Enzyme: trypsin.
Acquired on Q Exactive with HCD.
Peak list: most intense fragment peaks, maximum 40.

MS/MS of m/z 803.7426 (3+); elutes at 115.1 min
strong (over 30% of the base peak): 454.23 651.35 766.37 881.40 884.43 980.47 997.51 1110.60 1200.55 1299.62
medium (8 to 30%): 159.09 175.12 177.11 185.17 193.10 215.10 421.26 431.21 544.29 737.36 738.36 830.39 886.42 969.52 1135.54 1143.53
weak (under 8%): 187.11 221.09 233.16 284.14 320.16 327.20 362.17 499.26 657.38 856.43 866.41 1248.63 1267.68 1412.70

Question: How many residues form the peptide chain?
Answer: Peptide length = 21 residues.

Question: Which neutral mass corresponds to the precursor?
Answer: M = (m/z − 1.00728) × 3 = 2408.206 Da.

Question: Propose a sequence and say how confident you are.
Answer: PGLGEPWFIIVGYVDDTEFVR [very strong]

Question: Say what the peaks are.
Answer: 1200.55 -> y10, 881.40 -> y7, 884.43 -> b8, 997.51 -> b9, 980.47 -> y8, 651.35 -> y5, 766.37 -> y6, 454.23 -> b5, 1299.62 -> y11, 1110.60 -> b10, 1143.53 -> y9, 737.36 -> b7, 421.26 -> y3, 175.12 -> y1, 159.09 -> imm. W, 431.21 -> PWF internal, 193.10 -> GY-CO internal, 544.29 -> PWFI internal, 215.10 -> VD internal, 969.52 -> a9, 284.14 -> PW internal, 187.11 -> VD-CO internal, 657.38 -> PWFII internal, 221.09 -> GY internal, 856.43 -> a8, 320.16 -> VGY internal, 1412.70 -> y12

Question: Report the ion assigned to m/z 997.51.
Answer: m/z 997.51 is identified as b9, representing the first 9 residues (PGLGEPWFI), charge 1+.

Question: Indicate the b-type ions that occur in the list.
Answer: b5, b7, b8, b9 and b10.

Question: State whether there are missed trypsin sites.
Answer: None.